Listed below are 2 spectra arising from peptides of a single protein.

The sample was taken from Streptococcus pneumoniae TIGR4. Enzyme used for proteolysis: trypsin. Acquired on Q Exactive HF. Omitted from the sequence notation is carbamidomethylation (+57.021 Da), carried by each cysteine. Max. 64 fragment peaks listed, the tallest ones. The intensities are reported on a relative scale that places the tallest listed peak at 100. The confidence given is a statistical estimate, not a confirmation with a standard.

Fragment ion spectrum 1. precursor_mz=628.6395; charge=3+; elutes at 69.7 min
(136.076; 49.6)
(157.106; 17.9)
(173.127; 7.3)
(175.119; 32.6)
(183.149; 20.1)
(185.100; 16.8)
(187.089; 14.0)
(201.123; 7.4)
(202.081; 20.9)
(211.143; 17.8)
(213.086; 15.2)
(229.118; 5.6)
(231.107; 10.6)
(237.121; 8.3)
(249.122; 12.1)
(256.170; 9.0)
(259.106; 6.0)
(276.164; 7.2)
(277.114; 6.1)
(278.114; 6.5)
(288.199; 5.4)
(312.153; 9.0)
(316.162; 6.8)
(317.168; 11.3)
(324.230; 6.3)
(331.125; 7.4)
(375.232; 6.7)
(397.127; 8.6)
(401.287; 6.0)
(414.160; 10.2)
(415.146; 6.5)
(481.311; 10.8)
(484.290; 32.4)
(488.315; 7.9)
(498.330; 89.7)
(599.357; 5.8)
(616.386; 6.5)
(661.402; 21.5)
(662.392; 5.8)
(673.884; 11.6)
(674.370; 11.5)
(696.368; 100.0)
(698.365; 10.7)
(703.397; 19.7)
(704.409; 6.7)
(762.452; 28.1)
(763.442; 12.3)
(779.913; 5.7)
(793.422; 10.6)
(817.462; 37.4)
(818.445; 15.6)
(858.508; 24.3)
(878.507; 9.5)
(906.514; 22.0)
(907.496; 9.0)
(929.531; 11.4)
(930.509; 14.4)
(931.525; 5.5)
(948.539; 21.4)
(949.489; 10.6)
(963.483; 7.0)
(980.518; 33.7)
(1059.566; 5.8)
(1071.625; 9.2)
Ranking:
#1 SNETVEFEGETYPLIR (almost certain)
Assigned peaks: [(136.08, "immonium Y"), (175.12, "y1"), (202.08, "b2"), (288.20, "y2"), (324.23, "int. PLI"), (331.13, "b3"), (401.29, "y3"), (414.16, "b4-18"), (415.15, "b4-17"), (481.31, "y4-17"), (661.40, "y5"), (762.45, "y6"), (930.51, "y8-18")]
Likely also present: RDVLPDPLYNSQLVTR, charge 3, m/z 629.34; its peaks: y3 375.23, b4 484.29, b6 696.37, b7 793.42, y8 980.52

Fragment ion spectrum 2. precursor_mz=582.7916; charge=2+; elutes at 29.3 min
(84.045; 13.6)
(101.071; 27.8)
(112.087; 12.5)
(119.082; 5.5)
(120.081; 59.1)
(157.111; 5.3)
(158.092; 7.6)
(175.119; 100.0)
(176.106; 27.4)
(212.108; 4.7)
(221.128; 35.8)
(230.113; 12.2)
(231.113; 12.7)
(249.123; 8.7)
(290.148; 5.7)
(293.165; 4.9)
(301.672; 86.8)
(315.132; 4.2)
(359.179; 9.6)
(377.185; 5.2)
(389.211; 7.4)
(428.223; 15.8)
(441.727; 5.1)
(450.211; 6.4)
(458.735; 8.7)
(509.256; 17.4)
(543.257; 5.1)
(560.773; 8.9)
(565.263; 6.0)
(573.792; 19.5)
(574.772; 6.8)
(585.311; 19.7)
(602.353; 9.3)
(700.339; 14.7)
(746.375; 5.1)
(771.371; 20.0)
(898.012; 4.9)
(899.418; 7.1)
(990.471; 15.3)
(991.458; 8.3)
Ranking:
#1 FTQADGRVDR (almost certain)
Assigned peaks: [(84.05, "immonium Q-17"), (101.07, "immonium Q"), (112.09, "immonium R-17"), (120.08, "immonium F"), (158.09, "y1-17"), (175.12, "y1"), (221.13, "a2"), (230.11, "int. TQ"), (231.11, "b2-18"), (249.12, "b2"), (290.15, "y2"), (301.67, "y5(2+)"), (315.13, "int. QAD"), (359.18, "y6(2+)"), (377.19, "b3"), (389.21, "y3"), (428.22, "int. DGRV"), (458.74, "y8(2+)"), (509.26, "y9(2+)"), (573.79, "precursor-18(2+)"), (585.31, "y5-17"), (700.34, "y6-17"), (771.37, "y7-17"), (899.42, "y8-17"), (990.47, "b9")]

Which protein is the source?
Large ribosomal subunit protein bL31B (rpmE2, P66200).

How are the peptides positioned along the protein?
SNETVEFEGETYPLIR (31-46), FTQADGRVDR (63-72).

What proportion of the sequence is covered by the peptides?
The covered part amounts to 26 of 80 residues (32%).